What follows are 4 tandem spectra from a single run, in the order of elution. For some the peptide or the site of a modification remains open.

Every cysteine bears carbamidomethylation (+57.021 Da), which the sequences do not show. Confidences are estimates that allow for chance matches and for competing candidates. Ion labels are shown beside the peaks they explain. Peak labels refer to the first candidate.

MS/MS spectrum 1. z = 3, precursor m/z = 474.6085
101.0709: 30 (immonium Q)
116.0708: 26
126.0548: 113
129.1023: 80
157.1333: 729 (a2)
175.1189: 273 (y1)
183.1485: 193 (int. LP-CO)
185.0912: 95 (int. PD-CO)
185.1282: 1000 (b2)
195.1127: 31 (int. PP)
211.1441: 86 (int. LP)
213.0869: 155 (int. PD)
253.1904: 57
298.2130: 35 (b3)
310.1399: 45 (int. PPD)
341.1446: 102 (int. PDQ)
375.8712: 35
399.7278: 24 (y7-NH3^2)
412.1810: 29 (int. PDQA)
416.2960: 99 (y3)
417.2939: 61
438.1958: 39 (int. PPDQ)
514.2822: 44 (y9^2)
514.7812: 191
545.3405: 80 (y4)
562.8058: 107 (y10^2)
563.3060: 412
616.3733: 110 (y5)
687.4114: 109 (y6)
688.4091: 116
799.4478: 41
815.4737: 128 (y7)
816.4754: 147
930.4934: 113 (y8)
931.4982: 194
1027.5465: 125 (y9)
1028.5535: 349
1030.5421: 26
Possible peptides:
1. LALPPDQAAEKLR 99%

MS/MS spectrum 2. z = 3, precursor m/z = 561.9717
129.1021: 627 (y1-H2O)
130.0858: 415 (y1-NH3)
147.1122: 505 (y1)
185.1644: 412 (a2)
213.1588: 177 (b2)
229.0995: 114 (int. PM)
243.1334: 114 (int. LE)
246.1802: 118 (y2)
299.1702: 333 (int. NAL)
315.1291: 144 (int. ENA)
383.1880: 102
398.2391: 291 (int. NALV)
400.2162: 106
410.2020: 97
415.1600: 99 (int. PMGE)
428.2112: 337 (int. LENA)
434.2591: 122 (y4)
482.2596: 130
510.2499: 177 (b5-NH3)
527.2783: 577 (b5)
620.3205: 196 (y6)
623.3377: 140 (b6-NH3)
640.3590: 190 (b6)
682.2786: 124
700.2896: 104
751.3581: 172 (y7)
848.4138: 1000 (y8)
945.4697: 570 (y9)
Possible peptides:
1. VLENALVPPMGESTVK 99%

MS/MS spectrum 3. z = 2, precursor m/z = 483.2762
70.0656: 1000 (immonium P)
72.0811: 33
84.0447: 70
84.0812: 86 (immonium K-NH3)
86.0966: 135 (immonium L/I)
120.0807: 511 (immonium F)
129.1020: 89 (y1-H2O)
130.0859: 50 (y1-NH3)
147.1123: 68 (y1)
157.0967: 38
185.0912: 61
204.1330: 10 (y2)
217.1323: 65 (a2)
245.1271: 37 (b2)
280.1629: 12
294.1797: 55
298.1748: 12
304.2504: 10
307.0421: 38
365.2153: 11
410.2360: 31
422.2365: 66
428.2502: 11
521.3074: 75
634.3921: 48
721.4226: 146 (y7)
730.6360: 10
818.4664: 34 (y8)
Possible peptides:
1. FPAIIYGGK 60%

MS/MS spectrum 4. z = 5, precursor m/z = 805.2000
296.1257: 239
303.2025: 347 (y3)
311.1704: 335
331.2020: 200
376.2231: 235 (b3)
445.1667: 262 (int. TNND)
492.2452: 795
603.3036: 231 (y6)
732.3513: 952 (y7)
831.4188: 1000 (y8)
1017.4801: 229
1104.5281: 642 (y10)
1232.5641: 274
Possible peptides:
1. VIYPAGQKQEQLAVTNNDENSTYLIQSWVENADGVK 60%

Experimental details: Cleavage enzyme: trypsin. The mass spectrometer used for acquisition was Q Exactive HF.